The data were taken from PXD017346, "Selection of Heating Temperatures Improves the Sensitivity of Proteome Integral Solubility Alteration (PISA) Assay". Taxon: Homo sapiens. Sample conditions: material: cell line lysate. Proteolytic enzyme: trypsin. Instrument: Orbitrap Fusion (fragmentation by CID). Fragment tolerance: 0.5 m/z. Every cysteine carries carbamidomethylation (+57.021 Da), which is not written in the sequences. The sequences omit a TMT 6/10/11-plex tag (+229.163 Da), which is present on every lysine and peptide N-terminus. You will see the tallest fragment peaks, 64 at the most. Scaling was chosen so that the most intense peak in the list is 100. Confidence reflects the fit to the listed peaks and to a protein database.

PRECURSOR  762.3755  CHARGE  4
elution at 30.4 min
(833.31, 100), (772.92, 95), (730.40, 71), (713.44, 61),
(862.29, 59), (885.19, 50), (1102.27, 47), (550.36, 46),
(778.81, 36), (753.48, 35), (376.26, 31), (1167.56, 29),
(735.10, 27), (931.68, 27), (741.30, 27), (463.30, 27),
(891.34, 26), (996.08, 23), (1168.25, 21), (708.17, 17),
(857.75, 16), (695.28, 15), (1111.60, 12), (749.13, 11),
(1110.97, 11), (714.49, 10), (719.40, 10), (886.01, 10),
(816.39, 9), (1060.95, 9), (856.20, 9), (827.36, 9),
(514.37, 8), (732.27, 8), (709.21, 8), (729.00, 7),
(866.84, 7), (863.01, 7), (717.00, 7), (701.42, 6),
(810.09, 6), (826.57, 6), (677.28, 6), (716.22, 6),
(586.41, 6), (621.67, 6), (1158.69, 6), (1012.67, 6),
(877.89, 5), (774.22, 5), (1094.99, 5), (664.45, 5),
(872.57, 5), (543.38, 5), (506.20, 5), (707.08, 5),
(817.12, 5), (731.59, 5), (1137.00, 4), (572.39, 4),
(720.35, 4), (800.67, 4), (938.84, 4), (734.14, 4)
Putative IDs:
- SLLSHEFQDETDTEEETLYSSK, 0.99
Calculated monoisotopic mass: 3045.4708 Da
Matched intensity: 32%
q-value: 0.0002
Protein: Carboxypeptidase D (CPD, O75976)
Location: 1358-1379
Residues the ladder does not order: S1-L3, S4-Q8, D9-T13
Labelled peaks:
y(1) 376.26
y(2) 463.30
b(3) 543.38
y(3) 550.36
b(8)(2+) 586.41
y(4)-18 695.28
y(4) 713.44
y(4) M+1 714.49
y(12)(2+) or b(12)(2+) 816.39
y(5) 826.57
b(13)(2+) 866.84
b(14)(2+) 931.68
b(15)(2+) 996.08
b(16)(2+) 1060.95
b(17)-18(2+) 1102.27
b(17)(2+) 1110.97
b(18)(2+) or y(8)-18 1167.56